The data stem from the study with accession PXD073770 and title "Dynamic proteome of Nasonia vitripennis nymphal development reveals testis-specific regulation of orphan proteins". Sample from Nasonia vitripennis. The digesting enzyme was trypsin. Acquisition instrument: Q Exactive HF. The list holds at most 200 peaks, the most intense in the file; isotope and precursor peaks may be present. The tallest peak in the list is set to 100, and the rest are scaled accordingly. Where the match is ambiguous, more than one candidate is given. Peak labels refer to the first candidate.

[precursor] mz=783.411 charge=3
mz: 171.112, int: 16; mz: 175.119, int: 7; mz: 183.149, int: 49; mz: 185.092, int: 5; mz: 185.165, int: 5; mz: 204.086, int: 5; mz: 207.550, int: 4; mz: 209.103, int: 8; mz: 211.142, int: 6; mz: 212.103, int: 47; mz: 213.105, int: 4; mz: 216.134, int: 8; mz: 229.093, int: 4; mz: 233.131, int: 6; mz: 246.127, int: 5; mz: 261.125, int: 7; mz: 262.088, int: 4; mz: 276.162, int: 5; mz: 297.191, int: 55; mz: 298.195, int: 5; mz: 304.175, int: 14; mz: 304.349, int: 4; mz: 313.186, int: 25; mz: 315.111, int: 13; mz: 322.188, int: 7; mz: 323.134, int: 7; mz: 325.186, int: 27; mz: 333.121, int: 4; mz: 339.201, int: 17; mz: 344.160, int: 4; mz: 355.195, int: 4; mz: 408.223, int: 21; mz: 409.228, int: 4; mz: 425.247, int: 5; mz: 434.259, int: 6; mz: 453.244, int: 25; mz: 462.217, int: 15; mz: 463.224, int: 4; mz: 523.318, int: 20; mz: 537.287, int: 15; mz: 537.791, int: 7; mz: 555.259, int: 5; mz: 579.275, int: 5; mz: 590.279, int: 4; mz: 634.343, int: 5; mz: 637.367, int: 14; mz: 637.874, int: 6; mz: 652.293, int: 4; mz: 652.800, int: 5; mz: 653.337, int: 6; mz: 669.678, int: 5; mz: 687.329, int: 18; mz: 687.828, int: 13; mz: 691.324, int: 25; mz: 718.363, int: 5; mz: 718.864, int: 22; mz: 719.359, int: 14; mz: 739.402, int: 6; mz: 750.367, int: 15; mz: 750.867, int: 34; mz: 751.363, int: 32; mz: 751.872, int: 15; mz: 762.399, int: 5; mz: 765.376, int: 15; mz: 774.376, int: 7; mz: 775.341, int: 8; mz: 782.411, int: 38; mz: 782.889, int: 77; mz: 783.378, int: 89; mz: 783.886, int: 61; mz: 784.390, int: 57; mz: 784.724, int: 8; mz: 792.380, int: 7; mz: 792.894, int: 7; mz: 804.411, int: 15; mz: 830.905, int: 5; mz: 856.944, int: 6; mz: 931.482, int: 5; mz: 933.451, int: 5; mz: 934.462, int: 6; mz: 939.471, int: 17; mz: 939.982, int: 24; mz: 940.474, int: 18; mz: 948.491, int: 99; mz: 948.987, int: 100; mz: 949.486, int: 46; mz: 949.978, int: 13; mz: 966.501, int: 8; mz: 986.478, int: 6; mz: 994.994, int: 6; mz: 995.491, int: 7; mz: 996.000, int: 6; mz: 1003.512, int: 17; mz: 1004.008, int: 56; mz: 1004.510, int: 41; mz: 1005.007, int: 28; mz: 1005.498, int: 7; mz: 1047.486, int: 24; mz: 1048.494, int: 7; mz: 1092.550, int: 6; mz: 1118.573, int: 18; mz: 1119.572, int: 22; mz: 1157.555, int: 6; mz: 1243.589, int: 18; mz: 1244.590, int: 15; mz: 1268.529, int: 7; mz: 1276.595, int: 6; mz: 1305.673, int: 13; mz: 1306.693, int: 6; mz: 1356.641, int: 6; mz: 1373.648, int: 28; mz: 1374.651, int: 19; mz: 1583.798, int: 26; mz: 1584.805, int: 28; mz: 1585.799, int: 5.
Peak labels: 948.987 y17^2 13C | 948.491 y17^2 | 1004.008 y18-NH3^2 | 297.191 a4 | 183.149 int PI-CO | 212.103 b3 | 949.486 y17^2 13C2 | 1004.510 y18-NH3^2 13C | 1005.007 y18-NH3^2 13C2 | 1373.648 y12 | 1584.805 y14 13C | 325.186 b4 | 1583.798 y14 | 313.186 int PSK | 453.244 b5 | 691.324 y6 | 1047.486 y9 | 939.982 y17-NH3^2 | 1374.651 y12 13C | 687.329 y12^2 | 1003.512 y18-H2O^2 | 339.201 int PIQ | 939.471 y17-H2O^2 | 462.217 y4 | 804.411 y7 | 687.828 y12^2 13C | 216.134 int SK | 1048.494 y9 13C | 211.142 int PI | 1356.641 y12-NH3 | 1276.595 y11 | 1157.555 y10-H2O | 934.462 y8 13C | 1092.550 b21-H2O^2 | 298.195 a4 13C | 933.451 y8 | 425.247 a5 | 1585.799 y14 13C2 | 579.275 y10-H2O^2 | 185.092 int PS | 590.279 y5 | 463.224 y4 13C | 213.105 b3 13C
Rank 1: GGPIQPSKPLPTQNEITQGEEK [0.99]
PTMs: none
Chemical formula: C101H166N28O36
Calculated monoisotopic mass: 2347.2020 Da
Explained intensity: 50%
Bond coverage: 12 of 21
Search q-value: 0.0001
Observed mass: 2347.211 Da
Order taken from the database: G1-P3, P6-K8, P9-L10, T12-Q13, G19-K22